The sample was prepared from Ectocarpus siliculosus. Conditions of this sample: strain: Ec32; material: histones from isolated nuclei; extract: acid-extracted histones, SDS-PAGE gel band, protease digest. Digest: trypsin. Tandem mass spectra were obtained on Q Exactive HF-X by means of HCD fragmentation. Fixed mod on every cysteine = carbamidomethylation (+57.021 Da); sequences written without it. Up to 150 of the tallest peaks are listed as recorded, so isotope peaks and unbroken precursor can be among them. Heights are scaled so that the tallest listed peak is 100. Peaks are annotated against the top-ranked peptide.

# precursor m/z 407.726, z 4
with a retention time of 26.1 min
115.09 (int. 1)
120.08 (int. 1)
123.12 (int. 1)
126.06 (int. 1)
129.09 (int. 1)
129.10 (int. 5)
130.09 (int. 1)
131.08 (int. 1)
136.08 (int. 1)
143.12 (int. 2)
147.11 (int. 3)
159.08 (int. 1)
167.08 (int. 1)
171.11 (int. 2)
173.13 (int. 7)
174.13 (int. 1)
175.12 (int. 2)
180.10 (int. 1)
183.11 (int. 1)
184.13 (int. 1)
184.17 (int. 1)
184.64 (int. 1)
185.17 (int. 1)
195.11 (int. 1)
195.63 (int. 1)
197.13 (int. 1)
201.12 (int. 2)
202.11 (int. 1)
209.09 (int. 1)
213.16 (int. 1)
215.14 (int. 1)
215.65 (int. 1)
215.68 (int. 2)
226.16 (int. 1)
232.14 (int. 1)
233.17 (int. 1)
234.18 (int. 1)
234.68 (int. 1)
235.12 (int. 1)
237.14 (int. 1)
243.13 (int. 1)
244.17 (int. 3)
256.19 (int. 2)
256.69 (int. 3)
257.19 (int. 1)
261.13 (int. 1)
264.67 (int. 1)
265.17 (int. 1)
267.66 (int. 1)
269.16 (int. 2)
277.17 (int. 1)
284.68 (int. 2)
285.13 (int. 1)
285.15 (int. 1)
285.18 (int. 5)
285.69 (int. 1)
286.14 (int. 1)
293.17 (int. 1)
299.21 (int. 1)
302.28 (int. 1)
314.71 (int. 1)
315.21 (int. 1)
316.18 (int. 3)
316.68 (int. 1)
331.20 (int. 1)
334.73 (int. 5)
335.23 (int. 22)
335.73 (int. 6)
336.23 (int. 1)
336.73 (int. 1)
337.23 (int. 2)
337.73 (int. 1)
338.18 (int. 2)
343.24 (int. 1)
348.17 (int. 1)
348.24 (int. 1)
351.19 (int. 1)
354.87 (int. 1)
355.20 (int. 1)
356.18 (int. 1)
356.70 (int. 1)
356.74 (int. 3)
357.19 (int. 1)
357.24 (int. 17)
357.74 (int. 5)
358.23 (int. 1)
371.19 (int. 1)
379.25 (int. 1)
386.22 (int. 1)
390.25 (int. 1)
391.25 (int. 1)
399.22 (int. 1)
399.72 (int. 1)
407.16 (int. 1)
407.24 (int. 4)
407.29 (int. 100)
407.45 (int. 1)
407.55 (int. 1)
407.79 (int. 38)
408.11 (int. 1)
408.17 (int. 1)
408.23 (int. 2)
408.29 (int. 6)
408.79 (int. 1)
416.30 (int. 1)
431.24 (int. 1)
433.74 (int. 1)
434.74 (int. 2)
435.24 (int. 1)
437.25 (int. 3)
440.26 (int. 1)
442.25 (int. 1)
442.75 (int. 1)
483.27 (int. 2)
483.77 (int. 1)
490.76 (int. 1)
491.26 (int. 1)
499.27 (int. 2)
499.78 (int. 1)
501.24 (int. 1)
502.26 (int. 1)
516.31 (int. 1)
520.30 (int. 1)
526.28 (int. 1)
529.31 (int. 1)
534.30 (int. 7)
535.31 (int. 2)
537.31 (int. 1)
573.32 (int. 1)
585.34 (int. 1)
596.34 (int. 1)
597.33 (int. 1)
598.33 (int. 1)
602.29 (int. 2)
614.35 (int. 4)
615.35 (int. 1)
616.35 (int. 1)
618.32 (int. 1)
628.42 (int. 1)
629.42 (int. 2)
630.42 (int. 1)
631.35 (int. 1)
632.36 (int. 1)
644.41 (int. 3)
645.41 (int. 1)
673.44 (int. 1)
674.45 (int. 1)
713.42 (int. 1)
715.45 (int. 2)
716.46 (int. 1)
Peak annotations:
y1+	175.12
y2+	338.18
y3+	437.25
y4+	534.30
y4++	267.66
y5+	631.35
y5++	316.18
b3+	299.21
b8++	442.25
b9++	499.27
b2-NH3+	183.11
b8-NH3++	433.74
b9-NH3++	490.76
immonium Y	136.08
y5++ isotope	316.68
b8++ isotope	442.75
b9-NH3++ isotope	491.26
b9++ isotope	499.78
y4+ isotope	535.31
Candidate: KAVTEKEPNPPVYR (highly likely, 90%)
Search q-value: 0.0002; Precursor neutral mass: 1626.875 Da